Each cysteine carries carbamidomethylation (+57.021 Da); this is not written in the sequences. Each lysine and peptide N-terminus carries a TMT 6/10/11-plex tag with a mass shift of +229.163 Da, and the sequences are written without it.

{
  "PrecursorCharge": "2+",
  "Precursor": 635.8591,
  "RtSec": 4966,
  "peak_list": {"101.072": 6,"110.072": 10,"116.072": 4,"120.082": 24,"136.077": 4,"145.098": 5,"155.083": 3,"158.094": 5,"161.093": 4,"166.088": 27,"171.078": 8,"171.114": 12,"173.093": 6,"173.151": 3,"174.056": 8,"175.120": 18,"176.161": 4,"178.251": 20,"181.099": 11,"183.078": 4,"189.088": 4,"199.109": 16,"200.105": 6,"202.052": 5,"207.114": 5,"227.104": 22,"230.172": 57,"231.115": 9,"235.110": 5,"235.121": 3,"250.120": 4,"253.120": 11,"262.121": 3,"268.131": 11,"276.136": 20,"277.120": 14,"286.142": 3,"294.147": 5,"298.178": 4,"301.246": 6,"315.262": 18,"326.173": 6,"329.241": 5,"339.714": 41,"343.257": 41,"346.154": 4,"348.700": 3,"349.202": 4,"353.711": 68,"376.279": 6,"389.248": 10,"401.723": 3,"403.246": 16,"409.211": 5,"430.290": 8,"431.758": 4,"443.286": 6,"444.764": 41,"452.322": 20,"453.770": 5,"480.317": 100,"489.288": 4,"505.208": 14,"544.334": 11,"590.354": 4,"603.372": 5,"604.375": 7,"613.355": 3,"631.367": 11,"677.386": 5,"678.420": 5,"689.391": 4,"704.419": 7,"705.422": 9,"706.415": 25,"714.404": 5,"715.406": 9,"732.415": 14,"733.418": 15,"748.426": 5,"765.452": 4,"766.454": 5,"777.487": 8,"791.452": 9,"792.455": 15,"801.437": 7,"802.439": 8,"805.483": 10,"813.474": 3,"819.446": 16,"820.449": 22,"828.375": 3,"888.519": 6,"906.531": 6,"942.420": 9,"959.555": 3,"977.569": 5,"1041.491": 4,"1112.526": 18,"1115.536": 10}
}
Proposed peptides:
  LHPEVTAQF [confident]
Elemental formula: C56[13C]4H92N13[15N]O16 | Monoisotopic mass: 1269.6920 Da | Intensity explained: 48% | Backbone bonds with an ion: 7 of 8 | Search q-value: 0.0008 | Protein match: Large ribosomal subunit protein bL9 (rplI, B8G0I9) | Protein positions: 133-141 | Organism: Desulfitobacterium hafniense | Termini: one end was not made by the enzyme | Order taken from the database: P3-E4
Identified fragments: {"imm. Q": 101.072, "imm. H": 110.072, "imm. F": 120.082, "y1": 166.088, "tag ion": 230.172, "y2-H2O": 276.136, "y2-NH3": 277.120, "y2": 294.147, "a1": 315.262, "int. PEV": 326.173, "b1": 343.257, "b4 2+": 353.711, "b5 2+": 403.246, "b6-H2O 2+": 444.764, "a2": 452.322, "b6 2+": 453.770, "b2": 480.317, "b7 2+": 489.288, "a4": 678.420, "b4": 706.415, "a5": 777.487, "b5": 805.483, "b6-H2O": 888.519, "b6": 906.531, "b7-H2O": 959.555, "b7": 977.569}

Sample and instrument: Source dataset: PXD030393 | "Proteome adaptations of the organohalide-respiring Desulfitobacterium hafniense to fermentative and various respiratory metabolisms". The sample was prepared from Desulfitobacterium hafniense DCB-2. The sample: strain: DCB-2; material: cells; extract: OFF-Gel peptide fraction; fraction: 04. Cleavage enzyme: trypsin. The spectra come from Orbitrap Fusion Lumos, and fragmentation was by HCD.